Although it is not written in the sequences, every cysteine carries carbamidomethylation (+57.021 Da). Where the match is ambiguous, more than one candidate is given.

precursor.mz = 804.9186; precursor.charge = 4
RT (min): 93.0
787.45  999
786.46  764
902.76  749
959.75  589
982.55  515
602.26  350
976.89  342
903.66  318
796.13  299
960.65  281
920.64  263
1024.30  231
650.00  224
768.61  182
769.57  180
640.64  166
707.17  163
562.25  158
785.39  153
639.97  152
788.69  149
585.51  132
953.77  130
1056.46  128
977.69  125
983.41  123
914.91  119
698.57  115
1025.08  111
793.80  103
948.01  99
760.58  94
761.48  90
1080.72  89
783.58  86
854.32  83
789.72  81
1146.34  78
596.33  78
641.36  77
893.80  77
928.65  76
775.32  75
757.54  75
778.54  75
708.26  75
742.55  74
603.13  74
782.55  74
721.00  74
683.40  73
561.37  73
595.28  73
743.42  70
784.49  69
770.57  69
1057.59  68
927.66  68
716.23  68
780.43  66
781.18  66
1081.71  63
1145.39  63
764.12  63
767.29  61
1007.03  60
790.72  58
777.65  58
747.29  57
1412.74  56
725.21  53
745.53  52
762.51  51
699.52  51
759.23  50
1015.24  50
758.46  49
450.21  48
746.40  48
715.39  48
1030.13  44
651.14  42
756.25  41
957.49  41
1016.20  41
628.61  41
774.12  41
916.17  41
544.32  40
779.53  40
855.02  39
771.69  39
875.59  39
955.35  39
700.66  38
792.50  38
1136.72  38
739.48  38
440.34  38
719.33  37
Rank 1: DGVSVAREIELENPFENM[Oxidation]GAQLLKEVAIK isolated at M+1 (confidence 55%); else DGVSVAREIELEN[Deamidated]PFENM[Oxidation]GAQLLKEVAIK (confidence 10%); else DGVSVAREIELENPFEN[Deamidated]M[Oxidation]GAQLLKEVAIK (confidence 10%)
Measured neutral mass: 3215.645 Da (M+1 peak)
Interpreted peaks, taking the likeliest candidate:
ion	m/z
a8	786.46
y16++	902.76
y17++	959.75
y26+++	982.55
y16+++	602.26
y18++ or b18++	1024.30
b12++	650.00
b11++ or y11++	585.51
b10	1056.46
y19++	1080.72
y7-NH3	783.58
y15++	854.32
y7-H2O	782.55
b10 isotope	1057.59
y14++	780.43

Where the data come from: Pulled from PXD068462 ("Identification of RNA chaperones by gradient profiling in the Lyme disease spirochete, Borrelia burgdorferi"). Taxon: Borreliella burgdorferi. Cell lysate separated on 10-40% glycerol gradient into 20 fractions; filter-aided SDS/urea digestion with trypsin, C18 desalting; nanoAcquity BEH C18 nanoLC, LTQ Orbitrap Velos, top-10 data-dependent CID, label-free. Experimental condition: run type: fraction series; strain: B31-5A4; material: cell lysate; medium: BSK-II medium; extract: glycerol gradient 10-40% fraction; fraction: fraction 7. Cleaved with trypsin. Spectra were acquired by CID fragmentation; the instrument was LTQ Orbitrap Velos. Fragment masses are of low resolution, good to about 0.5 m/z.